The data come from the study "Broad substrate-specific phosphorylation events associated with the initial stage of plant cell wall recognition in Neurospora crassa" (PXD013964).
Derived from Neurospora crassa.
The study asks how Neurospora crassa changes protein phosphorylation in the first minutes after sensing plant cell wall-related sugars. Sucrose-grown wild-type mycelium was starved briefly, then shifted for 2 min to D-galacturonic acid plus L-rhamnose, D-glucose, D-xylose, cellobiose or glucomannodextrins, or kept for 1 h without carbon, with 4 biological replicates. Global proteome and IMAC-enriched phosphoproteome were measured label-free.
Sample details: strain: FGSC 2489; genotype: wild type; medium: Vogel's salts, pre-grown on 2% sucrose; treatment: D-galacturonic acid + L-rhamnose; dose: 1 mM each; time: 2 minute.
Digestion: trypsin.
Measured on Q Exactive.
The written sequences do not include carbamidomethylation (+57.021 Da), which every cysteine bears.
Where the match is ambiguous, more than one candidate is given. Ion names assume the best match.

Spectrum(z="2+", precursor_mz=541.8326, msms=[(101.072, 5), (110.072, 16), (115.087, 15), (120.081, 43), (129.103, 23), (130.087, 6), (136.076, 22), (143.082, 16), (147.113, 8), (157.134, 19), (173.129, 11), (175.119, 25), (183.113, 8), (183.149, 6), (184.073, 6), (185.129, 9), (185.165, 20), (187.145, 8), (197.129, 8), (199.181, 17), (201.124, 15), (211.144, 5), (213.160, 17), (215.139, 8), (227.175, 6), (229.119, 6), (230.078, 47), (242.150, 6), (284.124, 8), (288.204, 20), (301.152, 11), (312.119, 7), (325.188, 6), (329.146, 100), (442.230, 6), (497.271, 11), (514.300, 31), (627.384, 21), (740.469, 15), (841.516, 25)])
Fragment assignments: y(4) = 514.300, y(1) = 175.119, y(7) = 841.516, y(5) = 627.384, y(2) = 288.204, b(2) = 143.082, a(2) = 115.087, y(6) = 740.469, y(4)-NH3 = 497.271, b(4)-H2O = 325.188, b(3) = 242.150
Sequence: AAVTLLPELR (confidence 99%)
Bond coverage: 7 of 9
Protein's organism: Neurospora crassa
Residues whose order the peaks leave open: P7-E8